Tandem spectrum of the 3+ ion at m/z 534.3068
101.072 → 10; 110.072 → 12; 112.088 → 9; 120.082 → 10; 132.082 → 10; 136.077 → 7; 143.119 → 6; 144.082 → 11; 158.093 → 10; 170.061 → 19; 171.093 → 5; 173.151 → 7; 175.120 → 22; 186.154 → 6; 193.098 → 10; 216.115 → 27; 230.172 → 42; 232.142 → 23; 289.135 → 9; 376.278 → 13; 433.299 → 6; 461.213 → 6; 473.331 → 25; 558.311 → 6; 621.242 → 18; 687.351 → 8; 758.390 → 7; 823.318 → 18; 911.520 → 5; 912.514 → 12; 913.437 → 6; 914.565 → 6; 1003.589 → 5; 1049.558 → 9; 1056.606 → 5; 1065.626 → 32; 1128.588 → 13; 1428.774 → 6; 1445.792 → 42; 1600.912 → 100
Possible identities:
#1 [TMT6plex]-AQEEAVRDPK[TMT6plex] (confidence 0.90)
Mods: a TMT 6/10/11-plex tag on the N-terminus and a TMT 6/10/11-plex tag on K10; Molecular formula: C63[13C]8H119N17[15N]2O22; Precursor error: -0.0 ppm; Backbone bonds with an ion: 5 of 9; Protein: Chaperone protein HscA homolog (hscA, Q0KCG7); Organism: Cupriavidus necator; Order taken from the database: A1-E3, V6-D8
Identified fragments:
immonium Q	101.072
immonium R-NH3	112.088
intact tag	230.172
y1	376.278
y2	473.331
b3	558.311
b4	687.351
b5	758.390
y6	914.565
b8	1128.588
precursor	1600.912

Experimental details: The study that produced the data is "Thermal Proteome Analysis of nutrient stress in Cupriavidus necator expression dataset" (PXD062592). organism=Cupriavidus necator H16. Recorded for this sample: strain: H16; material: cells. Peptides were produced with trypsin as the protease. The instrument in this experiment was Q Exactive. The software merged each recognised isotope cluster into one peak at charge 1.